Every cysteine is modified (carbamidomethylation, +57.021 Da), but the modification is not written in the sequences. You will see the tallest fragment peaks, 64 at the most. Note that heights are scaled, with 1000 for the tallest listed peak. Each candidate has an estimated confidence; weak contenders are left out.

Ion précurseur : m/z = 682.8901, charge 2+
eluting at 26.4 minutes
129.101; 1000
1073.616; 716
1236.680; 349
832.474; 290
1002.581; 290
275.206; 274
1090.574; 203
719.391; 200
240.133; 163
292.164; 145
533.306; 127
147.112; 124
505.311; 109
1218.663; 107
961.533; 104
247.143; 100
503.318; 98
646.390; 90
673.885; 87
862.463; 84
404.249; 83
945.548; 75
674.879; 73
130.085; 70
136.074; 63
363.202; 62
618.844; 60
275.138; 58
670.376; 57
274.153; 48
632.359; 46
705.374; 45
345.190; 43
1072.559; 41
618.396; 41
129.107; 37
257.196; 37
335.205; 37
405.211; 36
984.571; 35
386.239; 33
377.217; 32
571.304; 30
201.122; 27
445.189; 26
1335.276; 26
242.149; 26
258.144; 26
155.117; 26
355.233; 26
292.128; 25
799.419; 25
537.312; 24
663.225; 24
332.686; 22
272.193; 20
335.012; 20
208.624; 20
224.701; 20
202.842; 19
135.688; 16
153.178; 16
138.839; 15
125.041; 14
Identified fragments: 147.11 is y1; 275.21 is y2; 404.25 is y3; 503.32 is y4; 632.36 is y5; 719.39 is y6; 832.47 is y7; 1002.58 is y9; 1073.62 is y10; 537.31 is y10^2; 1236.68 is y11; 618.84 is y11^2; 292.16 is b2; 363.20 is b3; 533.31 is b5; 646.39 is b6; 862.46 is b8; 961.53 is b9; 1090.57 is b10; 1218.66 is b11; 129.10 is y1-H2O; 130.09 is y1-NH3; 257.20 is y2-H2O; 386.24 is y3-H2O; 984.57 is y9-H2O; 274.15 is b2-H2O; 275.14 is b2-NH3; 345.19 is b3-H2O; 1072.56 is b10-H2O; 335.21 is a3; 505.31 is a5; 618.40 is a6; 673.89 is p-H2O^2; 201.12 is IS internal; 240.13 is EK-H2O internal; 242.15 is AGI internal; 258.14 is EK internal; 292.13 is YAG internal; 355.23 is AGII internal; 405.21 is YAGI internal; 445.19 is SEVE internal; 136.07 is imm(Y)
Best hit: KYAGIISEVEKK [0.99]
Mods: none | Calculated monoisotopic mass: 1363.7711 Da | Error: -4.0 ppm | Share of listed intensity explained: 88% | Bonds covered: 10 of 11 | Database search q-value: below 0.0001 | Protein match: GldM (gldM, A5FIT0) | Location: 160-171 | Taxon: Flavobacterium johnsoniae | Measured neutral mass: 1363.766 Da | Order taken from the database: G4-I5

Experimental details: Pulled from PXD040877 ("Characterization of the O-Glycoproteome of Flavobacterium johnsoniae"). Source organism: Flavobacterium johnsoniae UW101. Conditions of this sample: strain: UW101; extract: SDS-PAGE gel bands, trypsin digest. Digested with trypsin. Acquisition instrument: Orbitrap Fusion Lumos.